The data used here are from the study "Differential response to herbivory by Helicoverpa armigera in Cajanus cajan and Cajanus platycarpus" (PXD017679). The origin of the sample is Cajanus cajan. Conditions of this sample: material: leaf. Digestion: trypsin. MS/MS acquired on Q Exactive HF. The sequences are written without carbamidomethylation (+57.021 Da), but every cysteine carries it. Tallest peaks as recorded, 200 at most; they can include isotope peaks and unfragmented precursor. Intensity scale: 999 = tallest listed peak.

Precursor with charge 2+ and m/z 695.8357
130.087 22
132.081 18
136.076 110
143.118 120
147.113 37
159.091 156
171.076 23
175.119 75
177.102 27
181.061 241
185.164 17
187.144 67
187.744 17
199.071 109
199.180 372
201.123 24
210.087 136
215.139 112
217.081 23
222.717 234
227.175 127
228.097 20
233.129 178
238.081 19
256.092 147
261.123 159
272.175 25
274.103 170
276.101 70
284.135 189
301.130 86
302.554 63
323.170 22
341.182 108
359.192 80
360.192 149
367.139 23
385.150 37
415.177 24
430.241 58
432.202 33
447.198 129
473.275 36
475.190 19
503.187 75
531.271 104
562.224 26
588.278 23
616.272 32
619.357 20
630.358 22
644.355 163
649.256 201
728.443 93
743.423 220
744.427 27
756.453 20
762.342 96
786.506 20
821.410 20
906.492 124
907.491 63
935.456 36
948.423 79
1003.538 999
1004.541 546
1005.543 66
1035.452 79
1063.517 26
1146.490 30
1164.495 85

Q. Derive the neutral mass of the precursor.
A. (m/z − 1.00728) × 2 = 1389.657 Da.

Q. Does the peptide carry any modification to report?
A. Negative.

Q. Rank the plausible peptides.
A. LIESWISDYHQ
ID confidence: 99%
Next best: n/a

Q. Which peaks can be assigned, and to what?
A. 136.076 -> immonium Y, 159.091 -> immonium W, 199.180 -> a2+, 227.175 -> b2+, 284.135 -> y2+, 447.198 -> y3+, 503.187 -> SDYH internal, 562.224 -> y4+, 649.256 -> y5+, 762.342 -> y6+, 948.423 -> y7+, 1035.452 -> y8+, 1146.490 -> y9-H2O+, 1164.495 -> y9+

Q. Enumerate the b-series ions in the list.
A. b2.

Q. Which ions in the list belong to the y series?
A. y2, y3, y4, y5, y6, y7, y8 and y9.

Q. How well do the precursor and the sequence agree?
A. The deviation from the calculated m/z of 695.8355 is +0.3 ppm.